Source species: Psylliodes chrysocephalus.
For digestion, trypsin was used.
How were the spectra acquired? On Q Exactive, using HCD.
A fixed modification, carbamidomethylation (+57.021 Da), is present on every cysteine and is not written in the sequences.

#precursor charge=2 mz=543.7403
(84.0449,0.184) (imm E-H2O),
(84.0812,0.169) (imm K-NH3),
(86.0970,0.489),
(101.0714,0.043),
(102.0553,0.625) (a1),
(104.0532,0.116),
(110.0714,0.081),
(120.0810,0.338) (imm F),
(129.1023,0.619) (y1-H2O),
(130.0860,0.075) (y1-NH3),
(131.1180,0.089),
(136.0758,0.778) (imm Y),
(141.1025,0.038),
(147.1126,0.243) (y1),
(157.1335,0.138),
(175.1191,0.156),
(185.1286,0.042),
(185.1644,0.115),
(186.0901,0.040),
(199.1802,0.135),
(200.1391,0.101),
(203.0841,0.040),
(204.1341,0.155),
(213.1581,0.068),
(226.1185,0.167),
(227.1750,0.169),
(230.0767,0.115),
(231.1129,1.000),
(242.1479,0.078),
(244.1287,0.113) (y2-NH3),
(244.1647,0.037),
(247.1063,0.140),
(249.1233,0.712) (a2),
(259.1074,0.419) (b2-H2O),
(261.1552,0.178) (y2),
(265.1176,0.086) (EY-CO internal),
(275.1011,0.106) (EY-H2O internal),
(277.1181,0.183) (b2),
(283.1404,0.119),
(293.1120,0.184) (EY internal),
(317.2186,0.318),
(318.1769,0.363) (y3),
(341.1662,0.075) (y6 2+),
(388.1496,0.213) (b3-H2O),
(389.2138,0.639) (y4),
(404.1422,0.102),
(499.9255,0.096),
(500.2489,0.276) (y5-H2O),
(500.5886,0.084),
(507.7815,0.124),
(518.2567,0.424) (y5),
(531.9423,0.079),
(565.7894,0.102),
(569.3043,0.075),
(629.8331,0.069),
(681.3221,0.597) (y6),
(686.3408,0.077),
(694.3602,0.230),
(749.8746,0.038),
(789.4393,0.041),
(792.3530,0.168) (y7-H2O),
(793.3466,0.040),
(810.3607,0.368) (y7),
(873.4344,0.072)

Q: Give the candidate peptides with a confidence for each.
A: EFEYEAGNK
Conf.: 99%